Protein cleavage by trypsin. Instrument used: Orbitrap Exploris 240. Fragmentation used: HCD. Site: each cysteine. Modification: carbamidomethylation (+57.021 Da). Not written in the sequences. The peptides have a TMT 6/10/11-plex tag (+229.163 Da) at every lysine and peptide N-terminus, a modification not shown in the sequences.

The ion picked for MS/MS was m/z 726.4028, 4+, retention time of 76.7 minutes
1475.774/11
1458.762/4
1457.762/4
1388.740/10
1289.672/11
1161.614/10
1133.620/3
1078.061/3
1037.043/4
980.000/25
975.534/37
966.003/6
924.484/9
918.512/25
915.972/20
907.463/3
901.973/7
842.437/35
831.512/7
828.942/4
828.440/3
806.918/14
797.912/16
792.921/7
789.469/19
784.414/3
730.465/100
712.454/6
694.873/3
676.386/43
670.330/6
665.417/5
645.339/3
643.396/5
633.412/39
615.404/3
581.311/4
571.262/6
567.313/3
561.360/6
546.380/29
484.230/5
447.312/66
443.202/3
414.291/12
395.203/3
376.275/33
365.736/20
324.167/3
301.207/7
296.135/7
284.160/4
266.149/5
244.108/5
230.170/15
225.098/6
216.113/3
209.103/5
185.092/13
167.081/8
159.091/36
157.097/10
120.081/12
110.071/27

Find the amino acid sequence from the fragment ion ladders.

The precursor's neutral mass is 2901.582 Da, given m/z 726.4028 and charge 4+.

From the C-terminus, the y series, with water plus one proton (19.018) as its origin:
y1 376.275: +357.257 = K(+229.16)
y2 447.312: +71.037 = A
y3 546.380: +99.068 = V
y4 633.412: +87.032 = S
y5 730.465: +97.053 = P
y6 831.512: +101.047 = T
Gap between the last y ion and the whole peptide (MH+): 2071.08 = residues left unassigned

b series, N-terminal end first, starting from the mass of a proton (1.007):
b1 301.207: +300.200 = A with the terminal +229.16
b2 414.291: +113.084 = L/I
b3 561.360: +147.069 = F
b4 676.386: +115.026 = D
b5 789.469: +113.083 = L/I
b6 918.512: +129.043 = E
b7 975.534: +57.022 = G
b8 1161.614: +186.080 = W
b9 1289.672: +128.058 = Q
b10 1388.740: +99.068 = V
b11 1475.774: +87.034 = S

Across the two ladders, b 1475.774 to the complement of y 831.512: 596.31 = residues left unassigned

Together the steps give ALFDLEGWQVS{596.31}TPSVAK, with each open stretch written as its mass. L stands for leucine or isoleucine, which have the same mass.

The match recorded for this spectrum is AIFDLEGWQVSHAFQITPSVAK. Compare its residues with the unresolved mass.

HAFQI weighs 596.307, for the gap of 596.31.
The whole peptide comes to 2901.579 Da, against 2901.582 measured.

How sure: 99%
Identified fragments:
m/z 110.071: Imm-H
m/z 120.081: Imm-F
m/z 157.097: internal PS-CO
m/z 159.091: Imm-W
m/z 167.081: internal PS-H2O
m/z 185.092: internal PS
m/z 209.103: internal HA
m/z 216.113: internal GW-CO
m/z 225.098: internal SH
m/z 230.170: whole tag
m/z 244.108: internal GW
m/z 266.149: internal PSV-H2O
m/z 284.160: internal PSV
m/z 296.135: internal SHA
m/z 301.207: b1
m/z 324.167: internal VSH
m/z 365.736: y5++
m/z 376.275: y1
m/z 395.203: internal VSHA
m/z 414.291: b2
m/z 443.202: internal SHAF
m/z 447.312: y2
m/z 484.230: internal HAFQ
m/z 546.380: y3
m/z 561.360: b3
m/z 615.404: y4-H2O
m/z 633.412: y4
m/z 676.386: b4
m/z 712.454: y5-H2O
m/z 730.465: y5
m/z 789.469: b5
m/z 797.912: b12-H2O++
m/z 806.918: b12++
m/z 831.512: y6
m/z 842.437: b13++
m/z 907.463: b14-NH3++
m/z 915.972: b14++
m/z 918.512: b6
m/z 975.534: b7
m/z 980.000: b15++
m/z 1078.061: b17-H2O++
m/z 1133.620: a8
m/z 1161.614: b8
m/z 1289.672: b9
m/z 1388.740: b10
m/z 1457.762: b11-H2O
m/z 1458.762: b11-H2O M+1
m/z 1475.774: b11